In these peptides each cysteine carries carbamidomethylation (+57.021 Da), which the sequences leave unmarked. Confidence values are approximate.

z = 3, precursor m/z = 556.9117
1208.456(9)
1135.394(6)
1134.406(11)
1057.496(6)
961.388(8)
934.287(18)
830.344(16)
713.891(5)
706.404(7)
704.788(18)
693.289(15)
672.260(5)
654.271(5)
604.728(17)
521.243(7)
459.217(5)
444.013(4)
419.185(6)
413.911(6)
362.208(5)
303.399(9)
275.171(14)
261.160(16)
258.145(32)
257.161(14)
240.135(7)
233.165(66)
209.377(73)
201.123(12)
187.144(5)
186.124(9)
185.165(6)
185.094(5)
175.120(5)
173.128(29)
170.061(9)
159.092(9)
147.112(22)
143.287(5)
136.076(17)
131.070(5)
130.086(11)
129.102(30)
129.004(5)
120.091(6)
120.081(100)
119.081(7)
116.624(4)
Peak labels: 147.112: y1 | 275.171: y2 | 521.243: y4 | 693.289: y6 | 830.344: y7 | 961.388: y8 | 1208.456: y10 | 604.728: y10^2 | 654.271: y11^2 | 704.788: y12^2 | 261.160: b2 | 362.208: b3 | 129.102: y1-H2O | 130.086: y1-NH3 | 257.161: y2-H2O | 258.145: y2-NH3 | 233.165: a2 | 173.128: int TV-CO | 201.123: int TV | 120.081: imm(F)
Candidates:
1. LFTVSCMHGDMDQK	confident, 99%
Mods: only the fixed ones | Elemental formula: C69H109N19O23S3 | Calculated monoisotopic mass: 1667.7106 Da | Precursor mass error: +1.6 ppm | Share of listed intensity explained: 63% | Bond coverage: 9 of 13 | Measured neutral mass: 1667.713 Da | Stretches of unproven order: L1-F2, S5-C6, G9-D10, M11-D12

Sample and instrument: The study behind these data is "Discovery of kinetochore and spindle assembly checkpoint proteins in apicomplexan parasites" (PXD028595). Taxon: Plasmodium berghei anka. Sample details: strain: ANKA; extract: immunoprecipitation (on-bead digest). For these measurements the instrument was Q Exactive HF.